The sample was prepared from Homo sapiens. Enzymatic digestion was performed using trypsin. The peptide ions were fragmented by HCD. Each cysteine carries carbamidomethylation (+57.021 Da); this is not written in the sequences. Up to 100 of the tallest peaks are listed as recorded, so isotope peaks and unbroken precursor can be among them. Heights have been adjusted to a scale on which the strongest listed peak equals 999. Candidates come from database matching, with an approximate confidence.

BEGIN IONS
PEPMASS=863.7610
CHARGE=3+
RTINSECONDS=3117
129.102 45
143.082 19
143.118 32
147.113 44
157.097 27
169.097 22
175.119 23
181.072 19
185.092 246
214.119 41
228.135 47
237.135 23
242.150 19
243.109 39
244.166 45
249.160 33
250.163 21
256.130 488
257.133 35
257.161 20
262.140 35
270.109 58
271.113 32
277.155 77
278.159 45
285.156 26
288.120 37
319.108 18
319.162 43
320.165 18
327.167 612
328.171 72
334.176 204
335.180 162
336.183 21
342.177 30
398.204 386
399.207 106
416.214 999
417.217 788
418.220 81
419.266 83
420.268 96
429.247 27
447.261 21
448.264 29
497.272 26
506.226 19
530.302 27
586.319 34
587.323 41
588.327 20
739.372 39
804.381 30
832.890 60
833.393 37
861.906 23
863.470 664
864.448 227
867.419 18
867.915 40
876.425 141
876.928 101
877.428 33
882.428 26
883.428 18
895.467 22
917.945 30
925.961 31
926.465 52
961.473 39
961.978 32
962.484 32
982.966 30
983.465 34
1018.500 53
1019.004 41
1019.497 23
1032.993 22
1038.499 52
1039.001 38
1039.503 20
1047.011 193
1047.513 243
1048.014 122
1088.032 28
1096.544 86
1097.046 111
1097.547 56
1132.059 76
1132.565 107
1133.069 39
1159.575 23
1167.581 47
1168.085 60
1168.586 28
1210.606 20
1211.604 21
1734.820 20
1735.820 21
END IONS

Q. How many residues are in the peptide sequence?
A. Residues: 26.

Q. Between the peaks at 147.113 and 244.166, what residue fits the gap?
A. The gap amounts to 97.053; the matching residue is proline (P) at residue mass 97.053.

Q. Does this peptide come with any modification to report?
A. Yes; acetylation on the N-terminus.

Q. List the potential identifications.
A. (+42.01)-AAAAAVGNAVPCGARPCGVRPDGQPK
Probability: 99%
Lower-ranked matches: none in contention

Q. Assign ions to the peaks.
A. y1 (147.11), y2 (244.17), y4 (429.25), y11 (1210.61), y16^2 (876.43), y17^2 (925.96), y18^2 (961.47), y19^2 (1018.50), y20^2 (1047.01), y21^2 (1096.54), y22^2 (1132.06), y23^2 (1167.58), b2 (185.09), b3 (256.13), b4 (327.17), b5 (398.20), b6 (497.27), b9 (739.37), y1-H2O (129.10), y16-NH3 (1734.82), y16-H2O^2 (867.42), y16-NH3^2 (867.92), y20-NH3^2 (1038.50), y21-NH3^2 (1088.03), a2 (157.10), a3 (228.14), int AA (143.08), int AAA (214.12), int AAV (242.15), int GNA (243.11), int PDG (270.11), int NAV (285.16), int AVGN (342.18), b3+i (257.13), b4+i (328.17), b5+i (399.21), y16^2+i (876.93), y16^2+2i (877.43), y17^2+i (926.47), y18^2+i (961.98), y18^2+2i (962.48), y19^2+i (1019.00), y20-NH3^2+i (1039.00), y20-NH3^2+2i (1039.50), y20^2+i (1047.51), y20^2+2i (1048.01), y21^2+i (1097.05), y21^2+2i (1097.55), y22^2+i (1132.57), y22^2+2i (1133.07), y23^2+i (1168.09), y23^2+2i (1168.59), y11+i (1211.60), y16-NH3+i (1735.82)

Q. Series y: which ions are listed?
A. y1, y2, y4, y11, y16, y17, y18, y19, y20, y21, y22 and y23.